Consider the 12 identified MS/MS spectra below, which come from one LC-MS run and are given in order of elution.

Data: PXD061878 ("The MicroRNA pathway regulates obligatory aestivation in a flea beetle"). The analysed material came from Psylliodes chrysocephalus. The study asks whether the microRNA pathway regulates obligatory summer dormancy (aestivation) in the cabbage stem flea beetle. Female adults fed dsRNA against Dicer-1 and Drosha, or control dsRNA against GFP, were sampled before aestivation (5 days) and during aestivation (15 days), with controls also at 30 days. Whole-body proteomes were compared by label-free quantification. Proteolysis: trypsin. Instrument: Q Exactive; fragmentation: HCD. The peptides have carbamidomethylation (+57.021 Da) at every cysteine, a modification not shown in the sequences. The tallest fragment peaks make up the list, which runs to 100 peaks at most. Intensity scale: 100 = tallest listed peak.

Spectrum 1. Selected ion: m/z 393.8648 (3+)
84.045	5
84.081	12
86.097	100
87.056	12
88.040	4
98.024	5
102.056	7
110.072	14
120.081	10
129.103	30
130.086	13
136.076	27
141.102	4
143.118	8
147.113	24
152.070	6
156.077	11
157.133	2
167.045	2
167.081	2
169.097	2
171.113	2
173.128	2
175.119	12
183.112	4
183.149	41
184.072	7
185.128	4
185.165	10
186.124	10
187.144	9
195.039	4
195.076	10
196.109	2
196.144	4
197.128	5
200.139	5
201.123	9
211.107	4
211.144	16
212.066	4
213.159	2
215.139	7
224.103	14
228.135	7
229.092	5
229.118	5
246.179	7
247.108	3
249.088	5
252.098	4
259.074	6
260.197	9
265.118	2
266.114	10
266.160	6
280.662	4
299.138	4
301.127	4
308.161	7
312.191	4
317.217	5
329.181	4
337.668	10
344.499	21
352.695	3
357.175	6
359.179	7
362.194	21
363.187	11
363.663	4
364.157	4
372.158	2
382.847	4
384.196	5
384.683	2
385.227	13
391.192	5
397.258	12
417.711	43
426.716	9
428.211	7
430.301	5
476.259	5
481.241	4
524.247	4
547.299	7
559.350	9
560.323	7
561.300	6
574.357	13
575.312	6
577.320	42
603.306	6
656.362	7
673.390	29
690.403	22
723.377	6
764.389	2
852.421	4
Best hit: NNVEYYHKL
Conf.: 0.99
Modified residues: none
Precursor mass error: +0.5 ppm
Share of listed intensity explained: 32%
Bond coverage: 6 of 8
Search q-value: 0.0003
Labelled peaks:
ion	m/z
imm(E-H2O)	84.045
imm(K-NH3)	84.081
imm(L/I)	86.097
a1+	87.056
imm(E)	102.056
imm(H)	110.072
imm(Y)	136.076
b2-NH3+	212.066
b2+	229.092
y2+	260.197
y4++	280.662
y5++	362.194
y3+	397.258
y6-H2O++	417.711
y6++	426.716
y7++	476.259
y4+	560.323
y5+	723.377
y6+	852.421
Likely also present: INELAVK, charge 2, m/z 393.74; its peaks: y1+ 147.113, b2+ 228.135, y2+ 246.179, y3+ 317.217, b3+ 357.175, y4+ 430.301, y6+ 673.390

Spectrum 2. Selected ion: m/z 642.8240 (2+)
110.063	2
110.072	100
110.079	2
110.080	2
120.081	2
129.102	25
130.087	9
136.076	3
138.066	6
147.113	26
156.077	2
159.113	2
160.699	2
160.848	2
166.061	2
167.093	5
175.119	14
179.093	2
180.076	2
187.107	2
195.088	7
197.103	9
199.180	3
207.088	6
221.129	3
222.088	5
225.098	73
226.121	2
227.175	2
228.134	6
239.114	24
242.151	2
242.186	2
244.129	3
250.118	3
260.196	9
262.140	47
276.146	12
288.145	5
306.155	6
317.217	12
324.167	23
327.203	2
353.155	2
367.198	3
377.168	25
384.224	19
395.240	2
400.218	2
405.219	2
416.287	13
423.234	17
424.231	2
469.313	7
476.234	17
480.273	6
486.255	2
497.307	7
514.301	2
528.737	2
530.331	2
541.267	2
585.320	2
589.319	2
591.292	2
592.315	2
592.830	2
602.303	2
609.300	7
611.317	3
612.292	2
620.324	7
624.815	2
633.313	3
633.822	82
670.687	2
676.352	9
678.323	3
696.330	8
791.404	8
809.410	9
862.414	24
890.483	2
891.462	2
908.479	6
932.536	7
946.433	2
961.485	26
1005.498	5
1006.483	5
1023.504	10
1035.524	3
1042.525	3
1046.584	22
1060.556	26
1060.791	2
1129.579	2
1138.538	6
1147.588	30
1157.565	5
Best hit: HSVVGESIVDDK
Conf.: 0.99
Modified residues: none
Precursor mass error: -1.8 ppm
Share of listed intensity explained: 69%
Bond coverage: 10 of 11
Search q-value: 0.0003
Labelled peaks:
ion	m/z
imm(H)	110.072
y1-H2O+	129.102
y1-NH3+	130.087
y1+	147.113
int(SV-CO)	159.113
int(SV)	187.107
a2+	197.103
b2-H2O+	207.088
b2+	225.098
y2-H2O+	244.129
y2+	262.140
b3-H2O+	306.155
b3+	324.167
y3+	377.168
a4+	395.240
b4+	423.234
y4+	476.234
y5+	589.319
b6-H2O+	591.292
b6+	609.300
prec-H2O++	633.822
y6+	676.352
b7-H2O+	678.323
b7+	696.330
b8-H2O+	791.404
b8+	809.410
y8+	862.414
b9-H2O+	890.483
b9+	908.479
y9+	961.485
b10-H2O+	1005.498
b10+	1023.504
y10+	1060.556
y11-H2O+	1129.579
b11+	1138.538
y11+	1147.588

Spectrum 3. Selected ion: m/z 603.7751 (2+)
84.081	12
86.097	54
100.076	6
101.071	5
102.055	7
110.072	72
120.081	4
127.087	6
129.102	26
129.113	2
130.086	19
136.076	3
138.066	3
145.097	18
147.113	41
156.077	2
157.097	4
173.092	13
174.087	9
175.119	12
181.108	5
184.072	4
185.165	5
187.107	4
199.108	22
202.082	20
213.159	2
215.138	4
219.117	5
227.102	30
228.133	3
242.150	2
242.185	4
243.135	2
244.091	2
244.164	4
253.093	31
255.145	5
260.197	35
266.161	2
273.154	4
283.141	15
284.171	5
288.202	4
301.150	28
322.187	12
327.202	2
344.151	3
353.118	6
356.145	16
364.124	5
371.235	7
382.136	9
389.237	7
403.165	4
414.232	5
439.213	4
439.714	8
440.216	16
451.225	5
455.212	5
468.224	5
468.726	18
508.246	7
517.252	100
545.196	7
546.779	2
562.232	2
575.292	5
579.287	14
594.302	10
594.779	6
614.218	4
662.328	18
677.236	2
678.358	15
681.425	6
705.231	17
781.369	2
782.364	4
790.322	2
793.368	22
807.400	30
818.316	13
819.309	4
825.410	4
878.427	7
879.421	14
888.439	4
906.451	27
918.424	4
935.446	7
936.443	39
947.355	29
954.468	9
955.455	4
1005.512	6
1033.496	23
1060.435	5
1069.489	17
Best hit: HDEYCIEIK
Conf.: 0.99
Modified residues: only the fixed ones
Precursor mass error: -2.5 ppm
Share of listed intensity explained: 45%
Bond coverage: 8 of 8
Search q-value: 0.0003
Labelled peaks:
ion	m/z
imm(K-NH3)	84.081
imm(L/I)	86.097
imm(E)	102.055
imm(H)	110.072
y1-H2O+	129.102
y1-NH3+	130.086
imm(Y)	136.076
y1+	147.113
int(IE-CO)	215.138
y2-H2O+	242.185
int(IE)	243.135
b2+	253.093
y2+	260.197
b5++	353.118
b3-H2O+	364.124
b3+	382.136
y3+	389.237
int(CIE)	403.165
y7-H2O++	468.726
b4+	545.196
a5+	677.236
b5+	705.231
a6+	790.322
y6-H2O+	807.400
b6+	818.316
y6+	825.410
y7-H2O+	936.443
b7+	947.355
y7+	954.468
b8+	1060.435
y8+	1069.489

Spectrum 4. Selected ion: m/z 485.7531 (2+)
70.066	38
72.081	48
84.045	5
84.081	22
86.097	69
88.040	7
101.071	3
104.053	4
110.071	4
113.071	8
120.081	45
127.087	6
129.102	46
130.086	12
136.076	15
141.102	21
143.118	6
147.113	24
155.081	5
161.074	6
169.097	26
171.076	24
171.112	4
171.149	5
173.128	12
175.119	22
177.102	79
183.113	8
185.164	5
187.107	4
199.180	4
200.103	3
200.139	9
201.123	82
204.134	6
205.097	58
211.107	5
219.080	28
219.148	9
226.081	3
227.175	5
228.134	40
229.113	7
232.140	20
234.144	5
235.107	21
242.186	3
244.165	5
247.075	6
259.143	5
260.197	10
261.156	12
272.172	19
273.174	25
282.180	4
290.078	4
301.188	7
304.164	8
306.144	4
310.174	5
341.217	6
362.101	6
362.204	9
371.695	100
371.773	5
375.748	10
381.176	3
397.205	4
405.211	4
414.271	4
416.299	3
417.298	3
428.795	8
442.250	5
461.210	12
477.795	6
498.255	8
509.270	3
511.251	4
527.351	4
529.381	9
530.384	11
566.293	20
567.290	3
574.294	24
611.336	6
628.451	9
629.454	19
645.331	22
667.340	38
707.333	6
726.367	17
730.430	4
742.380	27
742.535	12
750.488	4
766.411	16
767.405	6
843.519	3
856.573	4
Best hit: GFVTGFTNK
Conf.: 0.99
Modified residues: none
Precursor mass error: -0.3 ppm
Share of listed intensity explained: 30%
Bond coverage: 7 of 8
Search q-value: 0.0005
Labelled peaks:
ion	m/z
imm(V)	72.081
imm(K-NH3)	84.081
imm(F)	120.081
y1-H2O+	129.102
y1-NH3+	130.086
y1+	147.113
a2+	177.102
b2+	205.097
y2+	261.156
b3+	304.164
int(TGF)	306.144
y3+	362.204
b4+	405.211
y4+	509.270
y5+	566.293
y6+	667.340
y7+	766.411

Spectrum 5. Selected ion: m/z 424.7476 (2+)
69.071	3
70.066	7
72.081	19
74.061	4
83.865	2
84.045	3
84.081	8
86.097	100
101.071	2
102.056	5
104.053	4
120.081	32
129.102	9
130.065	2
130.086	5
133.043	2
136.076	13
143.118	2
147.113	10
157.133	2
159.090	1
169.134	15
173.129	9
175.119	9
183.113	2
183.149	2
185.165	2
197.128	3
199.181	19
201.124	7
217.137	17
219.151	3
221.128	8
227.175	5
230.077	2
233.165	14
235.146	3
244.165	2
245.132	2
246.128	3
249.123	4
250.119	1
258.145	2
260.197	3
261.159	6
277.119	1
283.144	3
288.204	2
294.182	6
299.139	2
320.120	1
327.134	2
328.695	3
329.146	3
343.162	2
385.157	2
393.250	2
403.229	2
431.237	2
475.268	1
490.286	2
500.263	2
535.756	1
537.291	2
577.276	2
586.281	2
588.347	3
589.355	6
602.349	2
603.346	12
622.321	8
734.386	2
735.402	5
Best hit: ILNDVFK
Conf.: 0.90
Modified residues: none
Precursor mass error: +0.3 ppm
Share of listed intensity explained: 52%
Bond coverage: 5 of 6
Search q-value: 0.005
Labelled peaks:
ion	m/z
imm(V)	72.081
imm(K-NH3)	84.081
imm(L/I)	86.097
imm(F)	120.081
y1-H2O+	129.102
y1-NH3+	130.086
y1+	147.113
a2+	199.181
b2+	227.175
int(ND)	230.077
y4-NH3++	246.128
y2+	294.182
int(NDV)	329.146
int(LND)	343.162
y3+	393.250
y5+	622.321
y6+	735.402

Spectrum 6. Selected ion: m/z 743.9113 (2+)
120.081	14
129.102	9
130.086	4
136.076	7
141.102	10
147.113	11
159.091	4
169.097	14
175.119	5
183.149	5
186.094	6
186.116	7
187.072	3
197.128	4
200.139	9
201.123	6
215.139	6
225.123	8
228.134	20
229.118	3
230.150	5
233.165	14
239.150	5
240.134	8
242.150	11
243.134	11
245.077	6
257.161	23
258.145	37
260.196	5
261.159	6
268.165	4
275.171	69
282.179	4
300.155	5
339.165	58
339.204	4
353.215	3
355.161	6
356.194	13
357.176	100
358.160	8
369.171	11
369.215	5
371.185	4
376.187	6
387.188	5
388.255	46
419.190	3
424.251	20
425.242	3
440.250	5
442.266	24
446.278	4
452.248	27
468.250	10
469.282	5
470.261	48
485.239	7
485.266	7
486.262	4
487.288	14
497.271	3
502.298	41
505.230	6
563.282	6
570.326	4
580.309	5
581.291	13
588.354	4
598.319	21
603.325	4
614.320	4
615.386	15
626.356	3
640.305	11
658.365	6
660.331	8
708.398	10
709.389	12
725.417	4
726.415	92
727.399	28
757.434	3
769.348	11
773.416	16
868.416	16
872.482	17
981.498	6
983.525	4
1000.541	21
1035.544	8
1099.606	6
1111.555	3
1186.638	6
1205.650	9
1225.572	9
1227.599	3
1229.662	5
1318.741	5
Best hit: APLGLYFHAAWLK
Conf.: 0.90
Modified residues: none
Precursor mass error: -3.5 ppm
Share of listed intensity explained: 12%
Bond coverage: 11 of 12
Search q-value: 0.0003
Labelled peaks:
ion	m/z
imm(F)	120.081
y1-H2O+	129.102
y1-NH3+	130.086
imm(Y)	136.076
a2+	141.102
y1+	147.113
imm(W)	159.091
b2+	169.097
y2+	260.196
b3+	282.179
b4+	339.204
y3+	446.278
y5+	588.354
y10++	603.325
b11++	614.320
y12++	708.398
y6+	725.417
y7+	872.482
y8+	1035.544
y10+	1205.650
y11+	1318.741
Likely also present: FLDEIVEGYSTGR, charge 2, m/z 743.37; its peaks: y1+ 175.119, b2+ 261.159, b3+ 376.187, b4+ 505.230, y6+ 640.305, y7+ 769.348, y8+ 868.416, y9+ 981.498, y11+ 1225.572

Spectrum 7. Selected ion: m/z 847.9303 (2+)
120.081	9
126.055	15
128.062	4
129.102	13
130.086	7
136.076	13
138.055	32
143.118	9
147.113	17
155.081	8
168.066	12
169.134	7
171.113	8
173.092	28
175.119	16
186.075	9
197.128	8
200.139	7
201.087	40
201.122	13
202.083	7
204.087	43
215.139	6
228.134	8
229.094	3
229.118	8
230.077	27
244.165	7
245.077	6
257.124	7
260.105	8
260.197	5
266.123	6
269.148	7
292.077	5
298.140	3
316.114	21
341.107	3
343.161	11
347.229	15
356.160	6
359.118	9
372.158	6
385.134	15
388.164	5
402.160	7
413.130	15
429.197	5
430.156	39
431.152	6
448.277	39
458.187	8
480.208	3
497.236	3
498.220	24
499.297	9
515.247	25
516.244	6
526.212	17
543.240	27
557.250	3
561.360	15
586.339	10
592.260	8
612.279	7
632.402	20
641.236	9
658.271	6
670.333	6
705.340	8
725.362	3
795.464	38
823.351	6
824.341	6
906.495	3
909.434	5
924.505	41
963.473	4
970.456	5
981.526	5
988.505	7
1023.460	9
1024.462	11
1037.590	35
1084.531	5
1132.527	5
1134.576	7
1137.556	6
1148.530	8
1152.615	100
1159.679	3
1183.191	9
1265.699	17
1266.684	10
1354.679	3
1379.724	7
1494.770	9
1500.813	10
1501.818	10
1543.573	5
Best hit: AEDNIDLEYAITSIK
Conf.: 0.99
Modified residues: none
Precursor mass error: +2.9 ppm
Share of listed intensity explained: 60%
Bond coverage: 13 of 14
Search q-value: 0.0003
Labelled peaks:
ion	m/z
y1-H2O+	129.102
y1-NH3+	130.086
imm(Y)	136.076
y1+	147.113
a2+	173.092
int(IT-H2O)	197.128
int(NI-CO)	200.139
b2+	201.087
int(SI)	201.122
int(DN-CO)	202.083
int(IT)	215.139
int(NI)	228.134
int(ID)	229.118
int(DN)	230.077
int(ED)	245.077
y2+	260.197
b3+	316.114
int(EDN-H2O)	341.107
int(DNI)	343.161
y3+	347.229
int(EDN)	359.118
a4+	402.160
b4-NH3+	413.130
b4+	430.156
y4+	448.277
int(DNID)	458.187
a5+	515.247
b5-NH3+	526.212
b5+	543.240
y5+	561.360
y6+	632.402
b6-NH3+	641.236
b6+	658.271
y7+	795.464
y8-H2O+	906.495
y8+	924.505
y9+	1037.590
y10+	1152.615
y11+	1265.699
y13+	1494.770

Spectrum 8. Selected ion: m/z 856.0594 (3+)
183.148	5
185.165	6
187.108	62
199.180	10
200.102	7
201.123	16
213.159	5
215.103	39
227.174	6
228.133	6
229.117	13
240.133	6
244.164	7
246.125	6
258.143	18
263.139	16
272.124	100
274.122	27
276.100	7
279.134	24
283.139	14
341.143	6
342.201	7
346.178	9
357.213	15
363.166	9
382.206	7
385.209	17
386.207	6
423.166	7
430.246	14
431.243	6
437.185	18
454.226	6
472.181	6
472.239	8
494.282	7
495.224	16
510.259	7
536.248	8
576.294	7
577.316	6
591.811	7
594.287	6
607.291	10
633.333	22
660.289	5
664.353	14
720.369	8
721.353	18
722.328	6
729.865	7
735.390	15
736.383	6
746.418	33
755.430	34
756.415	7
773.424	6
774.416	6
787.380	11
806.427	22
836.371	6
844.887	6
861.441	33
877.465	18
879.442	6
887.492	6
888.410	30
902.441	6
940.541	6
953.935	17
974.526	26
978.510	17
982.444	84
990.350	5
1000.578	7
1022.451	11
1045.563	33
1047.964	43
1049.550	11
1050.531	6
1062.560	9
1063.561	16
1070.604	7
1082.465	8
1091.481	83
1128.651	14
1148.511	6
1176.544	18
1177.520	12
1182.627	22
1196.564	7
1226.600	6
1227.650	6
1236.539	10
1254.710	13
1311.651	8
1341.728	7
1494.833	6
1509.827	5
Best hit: DVGLSMGMSDDFEHAIDLGSTNVR
Conf.: 0.99
Modified residues: none
Precursor mass error: +3.4 ppm
Share of listed intensity explained: 56%
Bond coverage: 17 of 23
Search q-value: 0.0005
Labelled peaks:
ion	m/z
a2+	187.108
int(LS)	201.123
b2+	215.103
int(ID)	229.117
int(GLS-H2O)	240.133
int(GLS)	258.143
b3+	272.124
int(SMG)	276.100
int(IDL)	342.201
a4+	357.213
b4+	385.209
b5-H2O+	454.226
b5+	472.239
y11++	591.811
y6+	633.333
y13-NH3++	721.353
y13++	729.865
y7+	746.418
y14++	787.380
y15-NH3++	836.371
y15++	844.887
y8+	861.441
y16++	888.410
y17++	953.935
y9+	974.526
y18++	982.444
y10+	1045.563
y19++	1047.964
y20-H2O++	1082.465
y20++	1091.481
y22++	1176.544
y11+	1182.627
y12+	1311.651

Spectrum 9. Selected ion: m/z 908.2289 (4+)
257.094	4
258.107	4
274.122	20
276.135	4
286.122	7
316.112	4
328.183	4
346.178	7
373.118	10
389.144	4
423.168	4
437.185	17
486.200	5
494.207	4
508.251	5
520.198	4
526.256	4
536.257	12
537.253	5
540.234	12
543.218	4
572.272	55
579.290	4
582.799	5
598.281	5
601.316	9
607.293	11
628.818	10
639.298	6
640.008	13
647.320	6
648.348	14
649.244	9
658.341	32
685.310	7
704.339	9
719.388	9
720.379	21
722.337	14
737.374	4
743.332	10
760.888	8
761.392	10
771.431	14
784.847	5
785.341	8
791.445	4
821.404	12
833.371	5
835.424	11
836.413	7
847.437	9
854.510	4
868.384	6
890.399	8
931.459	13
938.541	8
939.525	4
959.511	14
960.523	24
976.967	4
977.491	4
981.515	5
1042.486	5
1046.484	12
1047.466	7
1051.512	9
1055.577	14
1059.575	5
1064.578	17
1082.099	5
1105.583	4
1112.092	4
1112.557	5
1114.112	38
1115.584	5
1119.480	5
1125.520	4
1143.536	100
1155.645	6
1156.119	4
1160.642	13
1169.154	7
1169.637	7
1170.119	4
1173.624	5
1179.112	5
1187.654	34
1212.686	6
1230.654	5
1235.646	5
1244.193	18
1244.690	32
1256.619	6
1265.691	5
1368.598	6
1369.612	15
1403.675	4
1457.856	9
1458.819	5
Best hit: YTM[+15.9949]KPVVSELENLLQRPIVFLPDCIGPEVEK
Conf.: 0.99
Modified residues: oxidation on M3
Precursor mass error: -0.5 ppm
Share of listed intensity explained: 56%
Bond coverage: 16 of 30
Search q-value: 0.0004
Labelled peaks:
ion	m/z
int(CI)	274.122
int(PDC)	373.118
int(LPDC)	486.200
b9++	526.256
y10++	572.272
b10++	582.799
y5+	601.316
y11++	628.818
b16+++	640.008
b11++	647.320
y6+	658.341
b12++	704.339
b13++	760.888
b13++ isotope	761.392
y7+	771.431
b7+	835.424
y8+	931.459
b16++	959.511
y9+	1046.484
b9+	1051.512
y18++	1055.577
b18++	1064.578
b19-NH3++	1105.583
y19++	1112.092
b19++	1114.112
y10-H2O+	1125.520
y10+	1143.536
y20-NH3++	1160.642
y20++	1169.154
b20-NH3++	1179.112
b20++	1187.654
b21++	1244.193
b21++ isotope	1244.690
y11+	1256.619
y12+	1403.675

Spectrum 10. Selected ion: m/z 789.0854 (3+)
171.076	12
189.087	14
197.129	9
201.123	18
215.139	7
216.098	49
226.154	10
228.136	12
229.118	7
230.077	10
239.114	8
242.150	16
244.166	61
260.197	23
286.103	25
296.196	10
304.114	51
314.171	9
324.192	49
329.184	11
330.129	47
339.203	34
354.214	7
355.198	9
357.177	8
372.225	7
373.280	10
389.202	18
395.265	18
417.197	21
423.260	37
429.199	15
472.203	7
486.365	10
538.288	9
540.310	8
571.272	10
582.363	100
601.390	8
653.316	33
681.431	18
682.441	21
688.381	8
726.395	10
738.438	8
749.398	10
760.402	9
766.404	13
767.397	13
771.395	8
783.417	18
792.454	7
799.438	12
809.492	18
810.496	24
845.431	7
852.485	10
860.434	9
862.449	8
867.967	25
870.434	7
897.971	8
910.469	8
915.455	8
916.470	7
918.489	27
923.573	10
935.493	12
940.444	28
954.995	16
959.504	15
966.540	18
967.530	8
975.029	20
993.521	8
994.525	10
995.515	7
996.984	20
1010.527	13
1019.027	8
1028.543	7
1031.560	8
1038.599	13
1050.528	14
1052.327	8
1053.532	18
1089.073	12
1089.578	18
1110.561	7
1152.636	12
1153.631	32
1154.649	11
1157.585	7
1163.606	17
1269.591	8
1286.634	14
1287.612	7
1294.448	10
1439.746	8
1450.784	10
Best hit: STDILTHFLEELNNHDILLK
Conf.: 0.99
Modified residues: none
Precursor mass error: +0.8 ppm
Share of listed intensity explained: 33%
Bond coverage: 17 of 19
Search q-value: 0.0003
Labelled peaks:
ion	m/z
b2-H2O+	171.076
b2+	189.087
y2+	260.197
b3-H2O+	286.103
b3+	304.114
int(ELN)	357.177
y3+	373.280
a4+	389.202
b4+	417.197
y4+	486.365
y9++	540.310
y5+	601.390
y18+++	726.395
y6+	738.438
prec-NH3+++	783.417
y13++	799.438
y7+	852.485
y14++	867.967
b8+	915.455
y15++	918.489
b16++	940.444
y8+	966.540
y16++	975.029
b17++	996.984
b9-H2O+	1010.527
b9+	1028.543
y17++	1031.560
b18++	1053.532
y18++	1089.073
y18++ isotope	1089.578
b10+	1157.585
b11+	1286.634
y12+	1450.784

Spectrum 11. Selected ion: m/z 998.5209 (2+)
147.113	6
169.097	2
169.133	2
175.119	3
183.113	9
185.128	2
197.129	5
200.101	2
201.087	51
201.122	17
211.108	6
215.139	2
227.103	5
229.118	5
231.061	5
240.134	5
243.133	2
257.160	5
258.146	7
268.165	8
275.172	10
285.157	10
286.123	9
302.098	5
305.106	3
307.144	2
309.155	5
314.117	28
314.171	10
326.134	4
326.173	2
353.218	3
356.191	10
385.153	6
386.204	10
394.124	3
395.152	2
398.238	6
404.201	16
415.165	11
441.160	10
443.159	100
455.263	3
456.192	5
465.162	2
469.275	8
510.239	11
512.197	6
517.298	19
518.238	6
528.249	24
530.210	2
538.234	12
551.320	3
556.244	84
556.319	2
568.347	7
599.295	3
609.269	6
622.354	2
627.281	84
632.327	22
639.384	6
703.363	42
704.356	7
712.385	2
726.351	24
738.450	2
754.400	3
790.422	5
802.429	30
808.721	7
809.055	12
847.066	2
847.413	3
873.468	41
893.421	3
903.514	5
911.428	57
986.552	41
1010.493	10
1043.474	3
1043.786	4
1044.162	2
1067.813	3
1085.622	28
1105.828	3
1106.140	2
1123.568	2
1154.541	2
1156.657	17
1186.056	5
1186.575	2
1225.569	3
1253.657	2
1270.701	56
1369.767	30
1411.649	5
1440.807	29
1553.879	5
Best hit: [-17.0265]-QMAEIAVNAVLAVADLEQK
Conf.: 0.99
Modified residues: cyclisation to pyroglutamate on the N-terminus
Precursor mass error: -3.7 ppm
Share of listed intensity explained: 79%
Bond coverage: 15 of 18
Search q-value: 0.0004
Labelled peaks:
ion	m/z
y1+	147.113
int(IA)	185.128
int(AE)	201.087
int(DL-CO)	201.122
int(EI-CO)	215.139
int(DL)	229.118
int(EI)	243.133
y2-H2O+	257.160
y2-NH3+	258.146
y2+	275.172
int(AVN)	285.157
a3+	286.123
b3+	314.117
int(AEI)	314.171
int(AVNA)	356.191
y3-H2O+	386.204
int(IAVN)	398.238
a4+	415.165
b4+	443.159
y4+	517.298
a5+	528.249
b5-H2O+	538.234
b5+	556.244
b6-H2O+	609.269
b6+	627.281
y5+	632.327
y6+	703.363
b7+	726.351
y7+	802.429
y8+	873.468
b9-H2O+	893.421
b9+	911.428
y9+	986.552
b10+	1010.493
y10+	1085.622
y11+	1156.657
y12+	1270.701
y13+	1369.767
y14+	1440.807
y15+	1553.879

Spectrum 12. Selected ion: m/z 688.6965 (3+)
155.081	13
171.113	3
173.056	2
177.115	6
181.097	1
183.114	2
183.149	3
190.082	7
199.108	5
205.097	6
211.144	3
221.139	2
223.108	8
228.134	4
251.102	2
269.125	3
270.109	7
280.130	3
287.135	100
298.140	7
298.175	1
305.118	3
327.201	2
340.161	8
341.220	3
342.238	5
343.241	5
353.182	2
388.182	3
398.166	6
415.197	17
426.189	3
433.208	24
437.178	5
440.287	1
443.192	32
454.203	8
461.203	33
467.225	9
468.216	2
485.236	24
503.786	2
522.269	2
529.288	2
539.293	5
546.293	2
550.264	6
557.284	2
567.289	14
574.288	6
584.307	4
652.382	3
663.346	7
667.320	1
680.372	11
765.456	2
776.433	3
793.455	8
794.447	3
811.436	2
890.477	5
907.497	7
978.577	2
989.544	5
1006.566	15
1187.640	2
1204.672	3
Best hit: [-17.0265]-QVSYLPGGQNLLLNVPTPGN
Conf.: 0.90
Modified residues: cyclisation to pyroglutamate on the N-terminus
Precursor mass error: -0.5 ppm
Share of listed intensity explained: 71%
Bond coverage: 9 of 19
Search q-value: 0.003
Labelled peaks:
ion	m/z
int(PG)	155.081
int(PT-CO)	171.113
y2-NH3+	173.056
int(PT-H2O)	181.097
a2+	183.114
int(LP-CO)	183.149
y2+	190.082
int(PT)	199.108
int(LP)	211.144
int(SY-CO)	223.108
int(NL)	228.134
int(SY)	251.102
y3-H2O+	269.125
y3-NH3+	270.109
b3-H2O+	280.130
y3+	287.135
b3+	298.140
int(VPT)	298.175
int(LNV)	327.201
int(PGGQ)	340.161
int(NLL)	341.220
int(PTPG)	353.182
y4+	388.182
a4+	433.208
int(LLNV)	440.287
b4-H2O+	443.192
int(PGGQN)	454.203
b4+	461.203
y5-H2O+	467.225
y5+	485.236
a5+	546.293
int(PGGQNL)	567.289
b5+	574.288
y6+	584.307
y8+	811.436
y9-NH3+	907.497